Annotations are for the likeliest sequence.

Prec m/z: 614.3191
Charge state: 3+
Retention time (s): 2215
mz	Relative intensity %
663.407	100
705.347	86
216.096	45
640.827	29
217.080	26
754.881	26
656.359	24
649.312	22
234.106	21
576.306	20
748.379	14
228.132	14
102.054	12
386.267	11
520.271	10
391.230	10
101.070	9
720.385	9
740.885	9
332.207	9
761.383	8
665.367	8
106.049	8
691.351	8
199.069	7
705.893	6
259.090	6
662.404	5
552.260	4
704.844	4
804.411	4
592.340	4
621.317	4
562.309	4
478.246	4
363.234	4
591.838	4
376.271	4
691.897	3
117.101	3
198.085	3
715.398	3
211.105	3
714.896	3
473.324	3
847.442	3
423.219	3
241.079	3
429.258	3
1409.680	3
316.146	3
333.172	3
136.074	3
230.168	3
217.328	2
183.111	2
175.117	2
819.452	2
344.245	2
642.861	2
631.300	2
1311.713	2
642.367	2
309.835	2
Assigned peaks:
- y1 +S, 106.049
- y2 +Q, 234.106
- y3 +V, 333.172
- b1 +[TMT6plex]-R, 386.267
- b4 +PPT[Phospho], 761.383
- b6++ +PP, 478.246
- b8++ +PV, 576.306
- b9++ +E, 640.827
- b10 +E, 1409.680
- b10++, 705.347
- b11++ +V, 754.881
- b12++ +V, 804.411
- y2-H2O, 216.096
- y2-NH3, 217.080
- y3-NH3, 316.146
- b4-H3PO4, 663.407
- b4-H3PO4++, 332.207
- b6-H3PO4++, 429.258
- b9-H3PO4++, 591.838
- b10-H3PO4, 1311.713
- b10-H3PO4++, 656.359
- b11-H3PO4++, 705.893
- b13-H3PO4++, 819.452
- internal VQ, 228.132
- internal EE-H2O, 241.079
- internal EE, 259.090
- internal PPPV, 391.230
- internal PPVE, 423.219
- internal PPPVE, 520.271
- internal PPVEE, 552.260
- internal PPPVEE, 649.312
- imm(Q), 101.070
- imm(E), 102.054
- tag ion, 230.168
- b9-H3PO4++ M+1, 592.340
Peptide candidates: {"[TMT6plex]-RPPT[Phospho]PPPVEEVVQS": "99%"}
Monoisotopic mass: 1839.9335 Da
Share of listed intensity explained: 81%
Bond coverage: 9 of 13
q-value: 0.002
Species: Danio rerio
Observed mass: 1839.935 Da
Specificity: one end was not made by the enzyme

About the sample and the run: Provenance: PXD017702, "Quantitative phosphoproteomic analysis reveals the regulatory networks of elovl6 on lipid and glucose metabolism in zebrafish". The biological material was derived from Danio rerio. The sample: material: liver; extract: IMAC phosphopeptide enrichment; tmt mix: wild type and elovl6 knockout livers. The peptides result from digestion with trypsin. MS2 spectra: HCD, acquired on Q Exactive Plus.